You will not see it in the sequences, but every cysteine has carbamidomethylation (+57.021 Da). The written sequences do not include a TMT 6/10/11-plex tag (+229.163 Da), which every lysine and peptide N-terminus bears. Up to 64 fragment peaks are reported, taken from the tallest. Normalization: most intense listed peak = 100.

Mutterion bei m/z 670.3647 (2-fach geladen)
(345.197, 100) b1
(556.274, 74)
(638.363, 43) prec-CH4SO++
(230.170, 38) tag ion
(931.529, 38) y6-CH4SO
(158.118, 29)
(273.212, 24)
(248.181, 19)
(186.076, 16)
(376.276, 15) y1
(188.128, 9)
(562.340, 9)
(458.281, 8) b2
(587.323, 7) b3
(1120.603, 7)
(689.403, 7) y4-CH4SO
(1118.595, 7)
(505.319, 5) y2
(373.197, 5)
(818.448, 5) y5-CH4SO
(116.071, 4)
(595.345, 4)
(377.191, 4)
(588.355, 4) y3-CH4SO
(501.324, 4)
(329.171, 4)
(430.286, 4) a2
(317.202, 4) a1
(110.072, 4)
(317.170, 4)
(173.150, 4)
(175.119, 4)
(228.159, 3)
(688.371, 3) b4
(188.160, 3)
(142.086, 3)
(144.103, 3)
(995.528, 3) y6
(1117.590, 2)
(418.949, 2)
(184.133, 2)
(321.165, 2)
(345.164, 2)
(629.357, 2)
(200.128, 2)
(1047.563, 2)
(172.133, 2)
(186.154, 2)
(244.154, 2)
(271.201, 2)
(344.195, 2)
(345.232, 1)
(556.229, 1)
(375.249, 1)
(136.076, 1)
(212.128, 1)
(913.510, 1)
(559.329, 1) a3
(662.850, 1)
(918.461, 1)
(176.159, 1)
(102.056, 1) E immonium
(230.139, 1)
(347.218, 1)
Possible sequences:
- DIETM[+15.9949]EK (confidence 0.99)
Modified residues: oxidation on M5 | Chemical formula: C51[13C]8H100N10[15N]2O20S | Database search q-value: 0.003 | Protein match: Titin (Ttn, A2ASS6) | Taxon: Mus musculus

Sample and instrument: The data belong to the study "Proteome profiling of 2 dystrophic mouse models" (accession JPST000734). Sample: Mus musculus. The sample: strain: C57BL/6 background; material: tibialis anterior muscle; health: mixed: healthy and Duchenne muscular dystrophy models; time: 80 weeks of age; multiplexed genotypes: wild type, mdx, mdx52 (3 mice each); fraction: IEF fraction 15. Digestion protease: trypsin. Instrument: Q Exactive (fragmentation by HCD).